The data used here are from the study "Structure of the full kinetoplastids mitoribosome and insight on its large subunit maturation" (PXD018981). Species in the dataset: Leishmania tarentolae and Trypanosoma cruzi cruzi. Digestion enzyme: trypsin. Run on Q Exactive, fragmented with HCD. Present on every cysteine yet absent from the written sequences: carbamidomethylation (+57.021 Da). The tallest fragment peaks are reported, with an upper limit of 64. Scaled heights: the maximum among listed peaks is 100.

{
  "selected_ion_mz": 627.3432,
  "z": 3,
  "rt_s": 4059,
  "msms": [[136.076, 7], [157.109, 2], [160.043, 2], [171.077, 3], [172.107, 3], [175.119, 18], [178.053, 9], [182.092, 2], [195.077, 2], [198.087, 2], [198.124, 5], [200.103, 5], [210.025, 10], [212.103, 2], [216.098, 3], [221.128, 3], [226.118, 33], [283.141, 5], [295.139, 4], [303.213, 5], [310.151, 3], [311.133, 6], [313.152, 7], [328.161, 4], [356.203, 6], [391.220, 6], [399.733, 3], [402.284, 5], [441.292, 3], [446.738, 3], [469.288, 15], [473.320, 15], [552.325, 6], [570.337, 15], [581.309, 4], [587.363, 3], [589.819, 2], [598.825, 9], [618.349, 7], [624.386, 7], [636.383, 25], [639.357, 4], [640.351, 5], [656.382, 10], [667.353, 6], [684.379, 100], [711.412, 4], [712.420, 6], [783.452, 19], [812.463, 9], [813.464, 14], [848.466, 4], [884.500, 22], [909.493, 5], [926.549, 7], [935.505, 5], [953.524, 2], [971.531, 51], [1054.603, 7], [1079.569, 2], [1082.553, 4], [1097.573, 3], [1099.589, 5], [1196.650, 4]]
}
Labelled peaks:
m/z 175.119: y(1)
m/z 303.213: y(2)
m/z 402.284: y(3)
m/z 473.320: y(4)
m/z 636.383: y(5)
m/z 783.452: y(6)
m/z 884.500: y(7)
m/z 971.531: y(8)
m/z 1099.589: y(9)
m/z 1196.650: y(10)
m/z 598.825: y(10)(2+)
m/z 356.203: b(3)
m/z 469.288: b(4)
m/z 570.337: b(5)
m/z 684.379: b(6)
m/z 391.220: b(7)(2+)
m/z 909.493: b(8)
m/z 1097.573: b(10)
m/z 157.109: y(1)-18
m/z 953.524: y(8)-18
m/z 1082.553: y(9)-17
m/z 589.819: y(10)-18(2+)
m/z 552.325: b(5)-18
m/z 667.353: b(6)-17
m/z 446.738: b(8)-17(2+)
m/z 1079.569: b(10)-18
m/z 441.292: a(4)
m/z 656.382: a(6)
m/z 198.087: int TN-18
m/z 198.124: int PQ-28
m/z 212.103: int NP
m/z 216.098: int TN
m/z 226.118: int PQ
m/z 295.139: int TNP-18
m/z 313.152: int TNP
m/z 136.076: immonium Y
Sequences that fit:
1. RQAITNPQSTFYAVKR 99%
Molecular formula: C83H134N26O24; Calculated monoisotopic mass: 1879.0064 Da; Error: +0.7 ppm; Observed mass: 1879.008 Da; Residues the ladder does not order: R1-A3
Likely co-fragmented peptide: QAGAITSPPAALR/2 at m/z 626.85, with b(2) 200.103, b(4) 328.161, y(6) 624.386, y(7) 711.412, y(8) 812.463